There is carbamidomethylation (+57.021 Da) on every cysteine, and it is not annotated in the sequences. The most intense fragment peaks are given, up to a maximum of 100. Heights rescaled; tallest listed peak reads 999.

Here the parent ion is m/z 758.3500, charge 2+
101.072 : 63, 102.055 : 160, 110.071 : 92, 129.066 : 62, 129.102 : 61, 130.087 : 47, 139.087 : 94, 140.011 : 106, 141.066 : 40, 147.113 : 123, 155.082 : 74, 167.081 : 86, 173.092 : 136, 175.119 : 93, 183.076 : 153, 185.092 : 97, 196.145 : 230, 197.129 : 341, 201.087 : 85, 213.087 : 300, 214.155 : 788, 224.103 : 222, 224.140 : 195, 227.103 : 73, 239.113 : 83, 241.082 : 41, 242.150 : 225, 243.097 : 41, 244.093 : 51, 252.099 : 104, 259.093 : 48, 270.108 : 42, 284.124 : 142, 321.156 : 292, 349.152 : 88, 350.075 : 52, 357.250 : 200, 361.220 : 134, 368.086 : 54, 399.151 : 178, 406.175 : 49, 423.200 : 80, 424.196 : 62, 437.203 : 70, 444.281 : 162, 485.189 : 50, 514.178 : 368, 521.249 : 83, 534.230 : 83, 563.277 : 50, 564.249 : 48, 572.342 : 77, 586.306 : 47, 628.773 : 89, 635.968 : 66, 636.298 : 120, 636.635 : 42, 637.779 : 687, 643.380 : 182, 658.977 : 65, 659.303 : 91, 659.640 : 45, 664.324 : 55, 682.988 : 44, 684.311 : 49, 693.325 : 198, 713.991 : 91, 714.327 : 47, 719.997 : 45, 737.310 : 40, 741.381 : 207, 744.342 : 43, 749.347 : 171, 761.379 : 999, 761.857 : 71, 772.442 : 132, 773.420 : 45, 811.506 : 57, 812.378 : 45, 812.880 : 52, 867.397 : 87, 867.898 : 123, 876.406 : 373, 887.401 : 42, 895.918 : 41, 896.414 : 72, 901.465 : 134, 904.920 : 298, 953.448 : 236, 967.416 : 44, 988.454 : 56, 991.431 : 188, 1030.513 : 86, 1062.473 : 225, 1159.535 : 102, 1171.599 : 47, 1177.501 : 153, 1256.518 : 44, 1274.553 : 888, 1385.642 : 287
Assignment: QLPDADDPTSDSVR (very high)
Modified residues: none; Calculated mass: 1514.6849 Da; Precursor error: +0.4 ppm; Intensity explained: 44%; Bond coverage: 10 of 13; Protein: Maestro heat like repeat family member 1 (LOC101749352, A0A8V0YAY2); Species: Gallus gallus; Precursor neutral mass: 1514.685 Da
Peak assignments: 761.38 -> y7, 1274.55 -> y12, 214.16 -> a2, 637.78 -> y12++, 876.41 -> y8, 514.18 -> internal PDADD, 242.15 -> b2, 1062.47 -> y10, 224.14 -> b2-H2O, 991.43 -> y9, 399.15 -> internal PDAD, 749.35 -> precursor-H2O++, 1177.50 -> y11, 284.12 -> internal PDA, 361.22 -> y3, 175.12 -> y1, 628.77 -> y12-H2O++, 437.20 -> b4-NH3, 101.07 -> a1, 664.32 -> y6, 563.28 -> y5, 744.34 -> y7-NH3, 737.31 -> b7-H2O

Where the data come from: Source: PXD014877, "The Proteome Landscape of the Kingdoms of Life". Sample details: organism: Gallus gallus; fraction: high-pH fraction 7. Enzymatic digestion was performed using trypsin. Precursors were fragmented using HCD; instrument: Q Exactive.